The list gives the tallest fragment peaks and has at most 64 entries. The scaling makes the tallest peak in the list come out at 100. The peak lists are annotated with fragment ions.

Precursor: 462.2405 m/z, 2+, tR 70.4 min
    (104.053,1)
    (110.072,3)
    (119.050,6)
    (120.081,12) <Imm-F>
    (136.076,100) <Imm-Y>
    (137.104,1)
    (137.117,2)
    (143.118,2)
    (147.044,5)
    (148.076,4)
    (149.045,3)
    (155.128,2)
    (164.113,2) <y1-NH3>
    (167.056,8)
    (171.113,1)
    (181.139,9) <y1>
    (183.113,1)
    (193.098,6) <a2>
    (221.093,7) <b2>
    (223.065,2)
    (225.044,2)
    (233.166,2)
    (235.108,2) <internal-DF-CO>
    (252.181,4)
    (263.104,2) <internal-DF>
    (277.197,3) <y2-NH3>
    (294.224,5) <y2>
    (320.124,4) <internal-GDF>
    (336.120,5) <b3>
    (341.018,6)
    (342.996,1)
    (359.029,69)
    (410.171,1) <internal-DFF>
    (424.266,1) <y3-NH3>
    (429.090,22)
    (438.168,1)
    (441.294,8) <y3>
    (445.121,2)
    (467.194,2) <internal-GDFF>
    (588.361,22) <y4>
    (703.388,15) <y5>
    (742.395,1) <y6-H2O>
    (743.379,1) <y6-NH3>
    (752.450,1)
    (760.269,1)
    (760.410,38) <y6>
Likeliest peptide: YGDFFIR(+6) (prob. 99%)
Molecular formula: C39[13C]6H60N10O11
Error: +2.2 ppm
Bond coverage: 6 of 6
Protein match: Eukaryotic translation initiation factor 3 subunit L (EIF3L, Q9Y262)
Precursor neutral mass: 922.466 Da

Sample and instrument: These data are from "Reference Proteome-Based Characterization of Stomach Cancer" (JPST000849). Sample source (organism): Homo sapiens. The proteins were cleaved with trypsin. Fragmentation was carried out by HCD, with Q Exactive as the instrument.